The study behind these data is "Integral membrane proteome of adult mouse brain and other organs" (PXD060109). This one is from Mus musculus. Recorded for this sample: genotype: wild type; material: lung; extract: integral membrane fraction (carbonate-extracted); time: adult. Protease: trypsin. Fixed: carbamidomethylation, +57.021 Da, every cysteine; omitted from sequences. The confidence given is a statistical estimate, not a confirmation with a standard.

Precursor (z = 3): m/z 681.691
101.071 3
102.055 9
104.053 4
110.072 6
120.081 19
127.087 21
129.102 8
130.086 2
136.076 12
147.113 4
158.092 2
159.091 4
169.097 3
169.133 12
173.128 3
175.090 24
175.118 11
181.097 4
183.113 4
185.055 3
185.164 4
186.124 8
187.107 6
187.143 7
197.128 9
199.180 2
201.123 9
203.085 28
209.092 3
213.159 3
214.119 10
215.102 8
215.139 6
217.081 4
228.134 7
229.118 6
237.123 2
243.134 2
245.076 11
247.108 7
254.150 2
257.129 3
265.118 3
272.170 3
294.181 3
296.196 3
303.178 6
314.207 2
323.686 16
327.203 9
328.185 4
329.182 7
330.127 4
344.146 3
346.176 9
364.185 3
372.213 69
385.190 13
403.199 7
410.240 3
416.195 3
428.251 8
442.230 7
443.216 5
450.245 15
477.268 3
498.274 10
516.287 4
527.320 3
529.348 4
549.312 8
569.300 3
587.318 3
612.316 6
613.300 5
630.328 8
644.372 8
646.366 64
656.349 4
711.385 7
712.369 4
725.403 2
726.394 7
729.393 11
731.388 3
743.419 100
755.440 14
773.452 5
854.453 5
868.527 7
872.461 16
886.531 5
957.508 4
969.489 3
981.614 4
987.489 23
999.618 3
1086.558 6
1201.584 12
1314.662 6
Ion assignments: {"175.118": "y1 +R", "303.178": "y2 +Q", "450.245": "y3 +F", "549.312": "y4 +V", "646.366": "y5 +P", "323.686": "y5++", "743.419": "y6 +P", "372.213": "y6++", "872.461": "y7 +E", "987.489": "y8 +D", "1086.558": "y9 +V", "1201.584": "y10 +D", "1314.662": "y11 +L", "203.085": "b2 +AM", "403.199": "b4 +VT", "516.287": "b5 +I", "630.328": "b6 +N", "729.393": "b7 +V", "957.508": "b9 +LD", "158.092": "y1-NH3", "726.394": "y6-NH3", "854.453": "y7-H2O", "385.190": "b4-H2O", "498.274": "b5-H2O", "612.316": "b6-H2O", "613.300": "b6-NH3", "711.385": "b7-H2O", "712.369": "b7-NH3", "175.090": "a2", "169.133": "internal-PV-CO", "173.128": "internal-VT-CO", "183.113": "internal-VT-H2O", "185.164": "internal-VL-CO", "186.124": "internal-NV-CO", "187.107": "internal-DV-CO", "187.143": "internal-TI-CO", "197.128": "internal-PV", "201.123": "internal-VT", "213.159": "internal-VL", "214.119": "internal-NV", "215.102": "internal-DV", "215.139": "internal-TI", "217.081": "internal-DE-CO", "228.134": "internal-IN", "229.118": "internal-LD", "245.076": "internal-DE", "294.181": "internal-PPV", "296.196": "internal-VTI-H2O", "314.207": "internal-VTI", "327.203": "internal-INV", "328.185": "internal-VLD", "329.182": "internal-TIN", "330.127": "internal-DVD", "344.146": "internal-VDE", "428.251": "internal-VTIN", "442.230": "internal-NVLD", "443.216": "internal-LDVD", "101.071": "imm Q", "102.055": "imm E", "104.053": "imm M", "120.081": "imm F"}
Match: AMVTINVLDVDEPPVFQR [almost certain]
Modifications: none; Chemical formula: C91H147N23O28S; Theoretical neutral mass: 2042.0507 Da; Matched intensity: 79%; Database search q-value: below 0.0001; Measured neutral mass: 2042.051 Da